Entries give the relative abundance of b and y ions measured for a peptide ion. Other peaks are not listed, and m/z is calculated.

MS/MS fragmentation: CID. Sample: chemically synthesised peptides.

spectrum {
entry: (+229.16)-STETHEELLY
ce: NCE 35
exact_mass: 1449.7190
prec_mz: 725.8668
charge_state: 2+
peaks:
393.203 (0.02)[b5++] 457.724 (0.07)[b6++]
522.246 (0.49)[b7++] 547.292 (0.03)[b3]
578.788 (1.00)[b8++] 635.330 (0.32)[b9++]
648.340 (0.02)[b4] 785.399 (0.03)[b5]
914.442 (0.02)[b6] 1043.484 (0.02)[b7]
1156.568 (0.01)[b8]
}

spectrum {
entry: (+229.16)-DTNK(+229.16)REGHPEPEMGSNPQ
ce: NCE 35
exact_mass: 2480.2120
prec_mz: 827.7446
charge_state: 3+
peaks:
244.129 (0.05)[y2] 345.197 (0.04)[b1]
358.172 (0.01)[y3] 537.327 (0.02)[b5++]
560.288 (0.01)[b3] 601.848 (0.04)[b6++]
630.359 (0.03)[b7++] 633.266 (0.01)[y6]
640.272 (0.02)[y12++] 698.888 (0.22)[b8++]
747.415 (0.68)[b9++] 782.844 (0.03)[y14++]
811.936 (0.21)[b10++] 859.361 (0.06)[y8]
860.463 (0.03)[b11++] 917.546 (0.01)[b4]
924.984 (0.12)[b12++] 990.504 (0.07)[b13++]
1019.015 (0.05)[b14++] 1062.531 (0.02)[b15++]
1069.018 (0.08)[y17++] 1085.457 (0.04)[y10]
1119.552 (1.00)[b16++] 1396.770 (0.01)[b8]
}

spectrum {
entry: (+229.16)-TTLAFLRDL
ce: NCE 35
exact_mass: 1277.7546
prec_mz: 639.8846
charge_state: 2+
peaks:
247.129 (0.02)[y2] 331.218 (0.07)[b1]
403.230 (0.03)[y3] 424.255 (0.03)[y7++]
432.266 (0.05)[b2] 516.314 (0.45)[y4]
545.350 (0.12)[b3] 574.337 (1.00)[b8++]
616.387 (0.42)[b4] 663.382 (0.06)[y5]
734.420 (0.13)[y6] 763.455 (0.24)[b5]
847.504 (0.08)[y7] 876.539 (0.16)[b6]
948.551 (0.12)[y8] 1032.640 (0.03)[b7]
}

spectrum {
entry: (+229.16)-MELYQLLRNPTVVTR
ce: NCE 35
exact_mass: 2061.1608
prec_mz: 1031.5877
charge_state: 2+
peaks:
361.211 (0.08)[b1] 375.235 (0.04)[y3]
393.727 (0.01)[y7++] 474.303 (0.04)[y4]
490.253 (0.33)[b2] 575.351 (0.05)[y5]
603.337 (0.29)[b3] 638.868 (0.05)[b8++]
648.891 (0.01)[y11++] 672.404 (0.30)[y6]
695.889 (0.14)[b9++] 730.423 (0.04)[y12++]
744.416 (0.07)[b10++] 766.401 (0.26)[b4]
786.447 (0.55)[y7] 786.965 (0.88)[y13++]
794.940 (0.26)[b11++] 844.474 (0.30)[b12++]
851.486 (0.05)[y14++] 894.459 (1.00)[b5]
942.548 (0.04)[y8] 944.532 (0.47)[b14++]
1007.543 (0.32)[b6] 1055.632 (0.03)[y9]
1120.627 (0.26)[b7] 1168.716 (0.03)[y10]
1276.729 (0.25)[b8] 1296.775 (0.03)[y11]
1390.771 (0.25)[b9] 1459.838 (0.03)[y12]
1572.922 (0.03)[y13] 1588.872 (0.04)[b11]
1687.940 (0.08)[b12] 1787.009 (0.07)[b13]
1888.056 (0.19)[b14]
}

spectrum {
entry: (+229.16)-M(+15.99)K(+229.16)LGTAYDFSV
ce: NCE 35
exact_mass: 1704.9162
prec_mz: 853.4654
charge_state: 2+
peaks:
377.206 (0.02)[b1] 467.214 (0.01)[y4]
503.312 (0.03)[b5++] 538.831 (0.08)[b6++]
620.362 (0.10)[b7++] 630.277 (0.02)[y5]
665.366 (0.04)[y10++] 677.876 (1.00)[b8++]
701.314 (0.02)[y6] 734.464 (0.05)[b2]
751.410 (0.46)[b9++] 794.926 (0.60)[b10++]
802.362 (0.03)[y7] 904.569 (0.01)[b4]
972.467 (0.02)[y9] 1005.617 (0.02)[b5]
1076.654 (0.04)[b6] 1239.717 (0.01)[b7]
1329.725 (0.04)[y10] 1354.744 (0.01)[b8]
}

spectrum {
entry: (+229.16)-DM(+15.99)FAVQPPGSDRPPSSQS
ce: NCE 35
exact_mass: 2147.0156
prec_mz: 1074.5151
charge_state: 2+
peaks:
345.197 (0.06)[b1] 492.233 (0.02)[b2]
602.278 (0.08)[y6] 639.301 (0.03)[b3]
710.338 (0.08)[b4] 758.379 (0.26)[y7]
773.880 (0.01)[b12++] 809.406 (0.15)[b5]
873.406 (0.53)[y8] 914.448 (0.01)[b15++]
937.465 (0.45)[b6] 957.964 (0.01)[b16++]
960.438 (0.02)[y9] 1017.460 (0.06)[y10]
1021.994 (0.09)[b17++] 1034.518 (0.07)[b7]
1114.512 (0.11)[y11] 1211.565 (1.00)[y12]
1339.624 (0.08)[y13] 1390.651 (0.08)[b11]
1438.692 (0.09)[y14] 1509.729 (0.05)[y15]
1546.752 (0.03)[b12] 1656.798 (0.02)[y16]
1740.858 (0.03)[b14] 1803.833 (0.03)[y17]
}

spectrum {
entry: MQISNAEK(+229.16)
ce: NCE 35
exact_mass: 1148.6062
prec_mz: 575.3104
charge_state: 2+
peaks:
260.106 (0.57)[b2] 345.703 (0.04)[y4++]
373.190 (0.34)[b3] 376.276 (0.66)[y1]
389.219 (0.01)[y5++] 445.761 (0.19)[y6++]
460.222 (0.13)[b4] 505.318 (0.90)[y2]
509.790 (0.11)[y7++] 645.302 (0.29)[b6]
690.398 (0.35)[y4] 774.345 (0.14)[b7]
777.430 (1.00)[y5] 890.514 (0.79)[y6]
1018.573 (0.01)[y7]
}

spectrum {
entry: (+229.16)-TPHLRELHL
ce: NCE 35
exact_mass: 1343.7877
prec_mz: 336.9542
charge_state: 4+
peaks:
132.102 (0.14)[y1] 191.626 (0.01)[y3++]
223.134 (0.01)[y5+++] 269.161 (0.18)[y2]
278.843 (0.02)[b5+++] 283.168 (0.12)[b3++]
306.515 (0.01)[y7+++] 321.857 (0.09)[b6+++]
331.218 (0.01)[b1] 339.710 (0.01)[b4++]
359.552 (0.05)[b7+++] 382.245 (0.02)[y3]
390.740 (0.60)[y6++] 405.238 (1.00)[b8+++]
417.761 (0.01)[b5++] 428.271 (0.04)[b2]
459.269 (0.24)[y7++] 482.282 (0.19)[b6++]
507.796 (0.05)[y8++] 538.824 (0.99)[b7++]
565.330 (0.01)[b3]
}

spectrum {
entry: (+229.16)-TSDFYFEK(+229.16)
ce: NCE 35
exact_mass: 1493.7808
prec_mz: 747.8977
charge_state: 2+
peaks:
331.218 (0.05)[b1] 376.276 (0.23)[y1]
418.250 (0.05)[b2] 505.318 (0.11)[y2]
533.277 (0.90)[b3] 539.276 (0.01)[y6++]
582.792 (0.02)[y7++] 652.387 (0.23)[y3]
680.345 (0.13)[b4] 815.450 (0.22)[y4]
843.409 (0.22)[b5] 962.518 (1.00)[y5]
990.477 (0.10)[b6] 1077.545 (0.09)[y6]
1119.520 (0.29)[b7] 1164.578 (0.15)[y7]
}

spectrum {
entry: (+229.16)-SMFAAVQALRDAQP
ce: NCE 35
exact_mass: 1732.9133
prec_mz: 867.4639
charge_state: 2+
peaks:
317.202 (0.02)[b1] 448.243 (0.03)[b2]
586.294 (0.02)[y5] 595.311 (0.04)[b3]
652.871 (0.04)[b10++] 666.348 (0.06)[b4]
699.378 (0.02)[y6] 710.384 (0.22)[b11++]
737.385 (0.09)[b5] 745.903 (0.10)[b12++]
770.416 (0.04)[y7] 809.932 (1.00)[b13++]
836.454 (0.07)[b6] 898.474 (0.03)[y8]
964.512 (0.04)[b7] 997.543 (0.04)[y9]
1035.549 (0.03)[b8] 1068.580 (0.05)[y10]
1139.617 (0.05)[y11] 1148.634 (0.02)[b9]
1286.685 (0.04)[y12] 1417.726 (0.02)[y13]
1490.799 (0.02)[b12]
}